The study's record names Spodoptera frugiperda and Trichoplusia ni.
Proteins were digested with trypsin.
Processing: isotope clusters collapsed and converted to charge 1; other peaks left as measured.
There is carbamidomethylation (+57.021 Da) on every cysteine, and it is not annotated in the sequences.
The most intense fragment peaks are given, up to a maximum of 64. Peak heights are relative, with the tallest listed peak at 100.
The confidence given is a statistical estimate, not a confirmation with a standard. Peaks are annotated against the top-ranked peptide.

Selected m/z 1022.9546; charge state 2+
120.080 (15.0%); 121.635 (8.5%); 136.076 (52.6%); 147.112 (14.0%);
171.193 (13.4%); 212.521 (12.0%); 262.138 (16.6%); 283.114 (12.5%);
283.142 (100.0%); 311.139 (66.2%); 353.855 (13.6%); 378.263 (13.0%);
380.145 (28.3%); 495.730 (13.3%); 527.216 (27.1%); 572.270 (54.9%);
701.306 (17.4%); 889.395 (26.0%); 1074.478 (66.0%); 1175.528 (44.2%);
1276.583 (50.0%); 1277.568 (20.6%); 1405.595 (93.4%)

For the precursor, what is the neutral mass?
The expression (m/z − 1.00728) × 2 evaluates to 2043.895 Da.

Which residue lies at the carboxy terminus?
K = lysine.

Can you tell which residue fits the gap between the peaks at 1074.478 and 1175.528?
Observed 101.050, residue mass 101.048, matched to threonine (T).

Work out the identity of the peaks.
120.080: immonium F, 136.076: immonium Y, 147.112: y1+, 262.138: y2+, 283.142: a2+, 311.139: b2+, 380.145: int. YTD, 527.216: b4+, 572.270: y4+, 701.306: y5+, 889.395: y7+, 1074.478: y9+, 1175.528: y10+, 1276.583: y11+, 1405.595: y12+

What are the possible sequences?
{"FYTDIETTGQSTEFYDK": "99%"}